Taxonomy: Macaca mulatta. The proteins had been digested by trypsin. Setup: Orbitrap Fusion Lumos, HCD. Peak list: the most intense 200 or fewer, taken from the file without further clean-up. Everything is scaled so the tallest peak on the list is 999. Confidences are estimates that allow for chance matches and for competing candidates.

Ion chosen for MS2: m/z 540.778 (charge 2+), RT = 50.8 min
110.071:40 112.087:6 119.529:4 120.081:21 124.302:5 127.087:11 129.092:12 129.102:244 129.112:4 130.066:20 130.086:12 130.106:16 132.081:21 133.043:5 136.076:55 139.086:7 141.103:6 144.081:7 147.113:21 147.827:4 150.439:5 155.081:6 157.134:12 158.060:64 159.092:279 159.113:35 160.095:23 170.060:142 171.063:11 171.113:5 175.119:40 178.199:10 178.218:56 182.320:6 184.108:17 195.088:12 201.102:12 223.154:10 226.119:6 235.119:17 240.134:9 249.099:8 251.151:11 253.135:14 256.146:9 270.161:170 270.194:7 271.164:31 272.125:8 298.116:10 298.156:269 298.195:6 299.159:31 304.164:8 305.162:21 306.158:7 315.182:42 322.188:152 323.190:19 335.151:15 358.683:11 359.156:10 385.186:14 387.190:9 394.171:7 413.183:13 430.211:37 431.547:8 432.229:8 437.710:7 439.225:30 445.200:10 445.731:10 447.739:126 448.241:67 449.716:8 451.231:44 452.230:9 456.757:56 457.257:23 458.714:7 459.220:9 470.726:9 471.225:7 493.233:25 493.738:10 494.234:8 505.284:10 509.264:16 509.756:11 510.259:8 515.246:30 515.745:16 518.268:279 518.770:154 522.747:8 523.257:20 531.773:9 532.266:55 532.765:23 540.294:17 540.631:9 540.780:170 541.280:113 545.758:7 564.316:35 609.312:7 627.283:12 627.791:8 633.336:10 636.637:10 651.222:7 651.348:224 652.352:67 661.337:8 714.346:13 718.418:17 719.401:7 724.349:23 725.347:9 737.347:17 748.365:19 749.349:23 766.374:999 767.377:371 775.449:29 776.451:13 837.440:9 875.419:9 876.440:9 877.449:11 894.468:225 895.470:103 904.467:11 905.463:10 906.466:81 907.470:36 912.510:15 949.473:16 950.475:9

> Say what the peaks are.
mz,ion
112.087,Imm-R-NH3
120.081,Imm-F
159.092,Imm-W
160.095,Imm-W isotope
175.119,y1+
298.156,b2-NH3+
299.159,b2-NH3+ isotope
305.162,y2-NH3+
315.182,b2+
322.188,y2+
323.190,y2+ isotope
413.183,b3-NH3+
430.211,b3+
439.225,y7-NH3++
447.739,y7++
448.241,y7++ isotope
451.231,y3+
452.230,y3+ isotope
531.773,precursor-H2O++
532.266,precursor-NH3++
532.765,precursor-NH3++ isotope
540.780,precursor++
541.280,precursor++ isotope
564.316,y4+
633.336,y5-H2O+
651.348,y5+
652.352,y5+ isotope
748.365,y6-H2O+
749.349,y6-NH3+
766.374,y6+
767.377,y6+ isotope
877.449,y7-NH3+
894.468,y7+
895.470,y7+ isotope

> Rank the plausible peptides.
  WKDSLEFR | confident

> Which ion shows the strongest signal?
Peak m/z 766.374 -> y6+: the last 6 residues (DSLEFR), charge 1+.

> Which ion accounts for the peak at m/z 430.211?
The ion at m/z 430.211 is b3+, corresponding to the first 3 residues (WKD), charge 1+.

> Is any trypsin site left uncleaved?
Uncut after K2; total 1.

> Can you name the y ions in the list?
y1, y2, y3, y4, y5, y6 and y7.